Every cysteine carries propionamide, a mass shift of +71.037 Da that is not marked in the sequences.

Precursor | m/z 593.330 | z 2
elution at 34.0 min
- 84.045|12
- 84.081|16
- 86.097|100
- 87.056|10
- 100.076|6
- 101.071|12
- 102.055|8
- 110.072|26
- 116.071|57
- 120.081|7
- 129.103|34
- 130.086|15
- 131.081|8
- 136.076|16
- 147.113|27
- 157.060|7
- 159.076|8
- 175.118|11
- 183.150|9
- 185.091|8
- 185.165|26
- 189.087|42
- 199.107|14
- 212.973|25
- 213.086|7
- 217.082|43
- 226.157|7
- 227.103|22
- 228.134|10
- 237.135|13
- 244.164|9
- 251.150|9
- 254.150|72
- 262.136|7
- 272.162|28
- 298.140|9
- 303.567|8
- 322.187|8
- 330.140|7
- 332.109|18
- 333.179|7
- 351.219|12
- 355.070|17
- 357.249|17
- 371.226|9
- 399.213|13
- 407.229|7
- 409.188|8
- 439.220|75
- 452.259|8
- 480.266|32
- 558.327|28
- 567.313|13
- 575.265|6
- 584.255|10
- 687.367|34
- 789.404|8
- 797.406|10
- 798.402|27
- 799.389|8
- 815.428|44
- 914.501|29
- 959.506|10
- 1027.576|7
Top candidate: GTLVQEGGSPIK 99%
Elemental formula: C51H88N14O18 | Intensity explained: 46% | Bond coverage: 7 of 11 | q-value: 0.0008 | Protein's organism: Bos taurus | Neutral mass: 1184.645 Da | Cleavage: one end was not made by the enzyme | Order not fixed by the main ion series: G1-T2, G7-S9, P10-I11
Peak assignments:
- 84.045|12 <immonium E-H2O>
- 84.081|16 <immonium K-NH3>
- 86.097|100 <immonium L/I>
- 87.056|10 <?>
- 100.076|6 <?>
- 101.071|12 <immonium Q>
- 102.055|8 <immonium E>
- 110.072|26 <?>
- 116.071|57 <?>
- 120.081|7 <?>
- 129.103|34 <y1-H2O>
- 130.086|15 <y1-NH3>
- 131.081|8 <a2>
- 136.076|16 <?>
- 147.113|27 <y1>
- 157.060|7 <?>
- 159.076|8 <b2>
- 175.118|11 <?>
- 183.150|9 <?>
- 185.091|8 <?>
- 185.165|26 <?>
- 189.087|42 <?>
- 199.107|14 <?>
- 212.973|25 <?>
- 213.086|7 <?>
- 217.082|43 <?>
- 226.157|7 <?>
- 227.103|22 <?>
- 228.134|10 <?>
- 237.135|13 <?>
- 244.164|9 <a3>
- 251.150|9 <?>
- 254.150|72 <b3-H2O>
- 262.136|7 <?>
- 272.162|28 <b3>
- 298.140|9 <?>
- 303.567|8 <?>
- 322.187|8 <?>
- 330.140|7 <?>
- 332.109|18 <?>
- 333.179|7 <?>
- 351.219|12 <?>
- 355.070|17 <?>
- 357.249|17 <y3>
- 371.226|9 <b4>
- 399.213|13 <y8-H2O^2+>
- 407.229|7 <?>
- 409.188|8 <?>
- 439.220|75 <?>
- 452.259|8 <?>
- 480.266|32 <?>
- 558.327|28 <y6>
- 567.313|13 <?>
- 575.265|6 <?>
- 584.255|10 <?>
- 687.367|34 <y7>
- 789.404|8 <?>
- 797.406|10 <y8-H2O>
- 798.402|27 <y8-NH3>
- 799.389|8 <?>
- 815.428|44 <y8>
- 914.501|29 <y9>
- 959.506|10 <?>
- 1027.576|7 <y10>

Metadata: The sample comes from Bos taurus. Sample conditions: strain: German Holstein; material: kidney cortex and medulla; medium: total mixed ration, 15% crude protein. The protein sample was treated with trypsin for digestion. Mass spectrometer: Q Exactive HF.